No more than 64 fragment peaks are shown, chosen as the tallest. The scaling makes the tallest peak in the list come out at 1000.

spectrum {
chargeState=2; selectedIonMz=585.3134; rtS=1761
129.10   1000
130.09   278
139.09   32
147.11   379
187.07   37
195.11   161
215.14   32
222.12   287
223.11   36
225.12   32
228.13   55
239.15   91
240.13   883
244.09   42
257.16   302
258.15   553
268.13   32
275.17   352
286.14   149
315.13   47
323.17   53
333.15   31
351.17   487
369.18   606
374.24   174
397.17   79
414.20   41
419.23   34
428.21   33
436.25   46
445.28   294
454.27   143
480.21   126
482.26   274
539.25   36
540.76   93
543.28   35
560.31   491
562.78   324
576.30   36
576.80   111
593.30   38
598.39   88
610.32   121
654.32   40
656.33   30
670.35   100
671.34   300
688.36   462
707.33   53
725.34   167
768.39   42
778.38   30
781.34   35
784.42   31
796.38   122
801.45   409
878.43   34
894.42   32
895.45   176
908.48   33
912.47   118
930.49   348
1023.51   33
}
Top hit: (pyro)-QKELQDAVQK (confident, 99%)
Modified residues: cyclisation to pyroglutamate on the N-terminus
Mass error: +2.9 ppm
Intensity explained: 86%
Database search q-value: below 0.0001
Neutral mass: 1168.612 Da
Residues whose order the peaks leave open: Q1-K2
Fragment ions: y1 147.11, y2 275.17, y3 374.24, y4 445.28, y5 560.31, y6 688.36, y7 801.45, y8 930.49, b2 240.13, b3 369.18, b4 482.26, b5 610.32, b6 725.34, b7 796.38, b8 895.45, b9 1023.51, y1-H2O 129.10, y1-NH3 130.09, y2-H2O 257.16, y2-NH3 258.15, y5-NH3 543.28, y6-H2O 670.35, y6-NH3 671.34, y7-NH3 784.42, b2-H2O 222.12, b2-NH3 223.11, b3-H2O 351.17, b5-NH3 593.30, b6-H2O 707.33, b7-H2O 778.38, b8-NH3 878.43, a4 454.27, a7 768.39, parent-H2O++ 576.30, parent-NH3++ 576.80, DA internal 187.07, VQ internal 228.13, QD internal 244.09, DAV internal 286.14, QDA internal 315.13, QDAV internal 414.20, LQDA internal 428.21

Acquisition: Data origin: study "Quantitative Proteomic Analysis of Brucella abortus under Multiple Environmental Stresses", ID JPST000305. Species of origin: Brucella abortus. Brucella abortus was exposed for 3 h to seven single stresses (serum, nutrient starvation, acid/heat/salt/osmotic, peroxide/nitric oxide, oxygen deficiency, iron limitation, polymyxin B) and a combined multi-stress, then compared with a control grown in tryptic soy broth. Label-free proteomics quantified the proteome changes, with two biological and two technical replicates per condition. The protease here was trypsin. Spectrometer: Q Exactive.